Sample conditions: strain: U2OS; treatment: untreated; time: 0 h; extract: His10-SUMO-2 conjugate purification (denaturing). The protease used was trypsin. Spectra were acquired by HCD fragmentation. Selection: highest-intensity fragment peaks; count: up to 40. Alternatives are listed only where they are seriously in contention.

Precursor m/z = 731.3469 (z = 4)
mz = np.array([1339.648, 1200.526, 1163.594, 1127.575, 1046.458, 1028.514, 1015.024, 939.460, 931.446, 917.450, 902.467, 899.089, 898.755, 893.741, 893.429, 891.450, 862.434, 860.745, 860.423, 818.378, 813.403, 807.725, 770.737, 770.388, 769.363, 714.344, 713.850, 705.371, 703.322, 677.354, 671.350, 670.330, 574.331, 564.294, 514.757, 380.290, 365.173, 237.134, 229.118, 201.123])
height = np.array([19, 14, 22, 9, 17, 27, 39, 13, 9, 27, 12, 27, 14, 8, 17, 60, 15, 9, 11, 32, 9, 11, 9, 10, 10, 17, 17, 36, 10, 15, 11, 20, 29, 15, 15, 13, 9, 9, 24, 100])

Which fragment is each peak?
y6 574.331; y7 705.371; y8 891.450; y9 1028.514; y9^2 514.757; y10 1127.575; y10^2 564.294; y12 1339.648; y12^2 670.330; y13^2 713.850; y15^2 813.403; y22^3 807.725; y24^3 860.423; y25^3 898.755; b2 229.118; b9 1046.458; b11 1200.526; y14-NH3^2 769.363; a2 201.123; int(VH) 237.134; y25^3+i 899.089

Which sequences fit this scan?
DLDGTSWRDPGPAQSPDVHWMGTGALR
Match confidence: high
Also possible: none in contention

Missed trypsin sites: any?
1: after R8.

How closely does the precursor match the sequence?
The calculated m/z is 731.3451, so the error is +2.4 ppm.

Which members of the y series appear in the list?
y6, y7, y8, y9, y10, y12, y13, y15, y22, y24 and y25.

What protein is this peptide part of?
Zinc finger protein 445 (ZNF445, P59923), residues 136 to 162.